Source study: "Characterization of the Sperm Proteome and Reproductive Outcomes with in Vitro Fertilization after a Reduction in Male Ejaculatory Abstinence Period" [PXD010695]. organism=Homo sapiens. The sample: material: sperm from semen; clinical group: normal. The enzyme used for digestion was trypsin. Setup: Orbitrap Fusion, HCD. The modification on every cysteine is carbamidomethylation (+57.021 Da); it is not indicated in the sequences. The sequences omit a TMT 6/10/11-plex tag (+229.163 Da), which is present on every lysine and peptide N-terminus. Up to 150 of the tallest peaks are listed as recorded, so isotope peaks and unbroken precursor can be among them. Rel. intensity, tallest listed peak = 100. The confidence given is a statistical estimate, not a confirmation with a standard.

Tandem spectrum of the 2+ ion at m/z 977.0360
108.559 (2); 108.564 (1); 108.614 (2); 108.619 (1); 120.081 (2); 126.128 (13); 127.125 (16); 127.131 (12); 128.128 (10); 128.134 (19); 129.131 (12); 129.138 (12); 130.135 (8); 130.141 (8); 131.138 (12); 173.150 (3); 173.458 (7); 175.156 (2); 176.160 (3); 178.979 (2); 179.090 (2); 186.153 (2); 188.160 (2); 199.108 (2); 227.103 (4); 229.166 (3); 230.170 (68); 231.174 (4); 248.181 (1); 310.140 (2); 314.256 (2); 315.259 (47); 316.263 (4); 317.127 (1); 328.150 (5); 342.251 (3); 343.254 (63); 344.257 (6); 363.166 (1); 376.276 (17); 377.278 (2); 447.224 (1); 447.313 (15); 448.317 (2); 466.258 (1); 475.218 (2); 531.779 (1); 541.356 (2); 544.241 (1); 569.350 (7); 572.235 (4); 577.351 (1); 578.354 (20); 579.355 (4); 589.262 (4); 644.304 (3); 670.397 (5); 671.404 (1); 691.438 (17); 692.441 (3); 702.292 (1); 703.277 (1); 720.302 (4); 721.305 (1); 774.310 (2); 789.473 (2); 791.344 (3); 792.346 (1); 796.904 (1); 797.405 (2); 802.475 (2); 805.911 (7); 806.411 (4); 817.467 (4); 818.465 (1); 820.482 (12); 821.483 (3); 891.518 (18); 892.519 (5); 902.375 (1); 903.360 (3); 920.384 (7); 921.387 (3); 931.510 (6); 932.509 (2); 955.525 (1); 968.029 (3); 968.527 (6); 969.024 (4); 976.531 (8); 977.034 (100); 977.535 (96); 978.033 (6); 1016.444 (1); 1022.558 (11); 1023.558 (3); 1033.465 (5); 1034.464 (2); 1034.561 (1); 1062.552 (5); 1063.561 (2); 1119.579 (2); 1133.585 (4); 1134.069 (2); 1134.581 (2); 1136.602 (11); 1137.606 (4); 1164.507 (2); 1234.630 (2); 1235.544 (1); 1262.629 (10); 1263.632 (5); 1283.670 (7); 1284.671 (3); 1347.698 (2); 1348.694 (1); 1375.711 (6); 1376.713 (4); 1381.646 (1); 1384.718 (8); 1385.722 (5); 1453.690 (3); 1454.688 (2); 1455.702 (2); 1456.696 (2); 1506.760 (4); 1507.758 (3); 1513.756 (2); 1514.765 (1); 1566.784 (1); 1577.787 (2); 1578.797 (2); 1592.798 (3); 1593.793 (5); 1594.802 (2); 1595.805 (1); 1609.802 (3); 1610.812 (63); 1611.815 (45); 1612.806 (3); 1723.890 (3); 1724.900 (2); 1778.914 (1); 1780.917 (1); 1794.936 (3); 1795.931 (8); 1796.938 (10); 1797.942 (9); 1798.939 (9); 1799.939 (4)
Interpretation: IPETFNMAEIMAK [very strong, 99%]
Formula: C82[13C]8H147N17[15N]2O24S2
Monoisotopic mass: 1952.0517 Da
Error: +2.9 ppm
Explained intensity: 85%
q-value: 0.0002
Protein: Dynein axonemal heavy chain 17 (DNAH17, Q9UFH2)
Location: 4208-4220
Species: Homo sapiens
Observed mass: 1952.057 Da
Fragment matches:
376.276 y1 +K
447.313 y2 +A
578.354 y3 +M
691.438 y4 +I
820.482 y5 +E
891.518 y6 +A
1022.558 y7 +M
1136.602 y8 +N
1283.670 y9 +F
1384.718 y10 +T
1513.756 y11 +E
1610.812 y12 +P
805.911 y12^2+
343.254 b1 +I
569.350 b3 +PE
670.397 b4 +T
817.467 b5 +F
931.510 b6 +N
1062.552 b7 +M
1133.585 b8 +A
1262.629 b9 +E
1375.711 b10 +I
1506.760 b11 +M
1577.787 b12 +A
802.475 y5-H2O
1119.579 y8-NH3
1592.798 y12-H2O
1593.793 y12-NH3
796.904 y12-H2O^2+
315.259 a1
541.356 a3
789.473 a5
1034.561 a7
1234.630 a9
968.029 prec-H2O^2+
968.527 prec-NH3^2+
977.034 prec^2+
199.108 int. PE-CO
227.103 int. PE
310.140 int. PET-H2O
317.127 int. NMA
328.150 int. PET
363.166 int. TFN
475.218 int. PETF
589.262 int. PETFN
720.302 int. PETFNM
120.081 immonium F
230.170 intact tag
126.128 reporter ion
127.125 reporter ion
127.131 reporter ion
128.128 reporter ion
128.134 reporter ion
129.131 reporter ion
129.138 reporter ion
130.135 reporter ion
130.141 reporter ion
131.138 reporter ion
231.174 intact tag isotope
316.263 a1 isotope
344.257 b1 isotope
377.278 y1 isotope
448.317 y2 isotope
579.355 y3 isotope
671.404 b4 isotope
692.441 y4 isotope
721.305 int. PETFNM isotope
797.405 y12-H2O^2+ isotope
806.411 y12^2+ isotope
818.465 b5 isotope
821.483 y5 isotope
892.519 y6 isotope
932.509 b6 isotope
969.024 prec-NH3^2+ isotope
977.535 prec^2+ isotope
978.033 prec^2+ 2nd isotope
1023.558 y7 isotope
1063.561 b7 isotope
1134.581 b8 isotope
1137.606 y8 isotope
1263.632 b9 isotope
1284.671 y9 isotope
1376.713 b10 isotope
1385.722 y10 isotope
1507.758 b11 isotope
1514.765 y11 isotope
1578.797 b12 isotope
1594.802 y12-NH3 isotope
1595.805 y12-NH3 2nd isotope
1611.815 y12 isotope
1612.806 y12 2nd isotope